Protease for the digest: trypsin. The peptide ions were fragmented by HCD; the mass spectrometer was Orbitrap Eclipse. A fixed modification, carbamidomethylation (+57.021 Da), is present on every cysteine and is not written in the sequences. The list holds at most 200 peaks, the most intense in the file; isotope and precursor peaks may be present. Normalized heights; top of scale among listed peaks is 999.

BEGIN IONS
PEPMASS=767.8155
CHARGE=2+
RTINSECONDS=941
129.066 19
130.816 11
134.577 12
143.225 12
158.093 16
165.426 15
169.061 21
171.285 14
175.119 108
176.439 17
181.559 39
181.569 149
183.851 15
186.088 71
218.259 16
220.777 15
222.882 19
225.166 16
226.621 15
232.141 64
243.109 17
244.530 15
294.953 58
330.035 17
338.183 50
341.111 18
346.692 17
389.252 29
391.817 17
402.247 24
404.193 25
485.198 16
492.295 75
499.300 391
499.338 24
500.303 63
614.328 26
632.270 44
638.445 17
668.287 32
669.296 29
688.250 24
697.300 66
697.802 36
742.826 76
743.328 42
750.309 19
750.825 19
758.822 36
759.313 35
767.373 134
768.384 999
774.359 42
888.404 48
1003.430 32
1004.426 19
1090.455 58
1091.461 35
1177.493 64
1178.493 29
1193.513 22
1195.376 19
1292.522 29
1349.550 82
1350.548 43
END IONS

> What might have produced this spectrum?
  GQGDSSDNCDPGLGR (high)

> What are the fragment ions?
158.093 a2; 169.061 b2-NH3; 175.119 y1; 186.088 b2; 232.141 y2; 243.109 b3; 341.111 b4-NH3; 402.247 y4; 499.300 y5; 500.303 y5 M+1; 614.328 y6; 774.359 y7; 888.404 y8; 1003.430 y9; 1004.426 y9 M+1; 1090.455 y10; 1091.461 y10 M+1; 1177.493 y11; 1178.493 y11 M+1; 1292.522 y12; 1349.550 y13; 1350.548 y13 M+1

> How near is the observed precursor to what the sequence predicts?
Theoretical m/z 767.8130; mass error +3.3 ppm.

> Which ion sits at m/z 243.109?
The signal at m/z 243.109 corresponds to b3, namely the first 3 residues (GQG), charge 1+.

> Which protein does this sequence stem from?
Putative uncharacterized protein YDL057W (YDL057W, Q07379), residues 106 to 120.

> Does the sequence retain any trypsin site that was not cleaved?
No missed sites.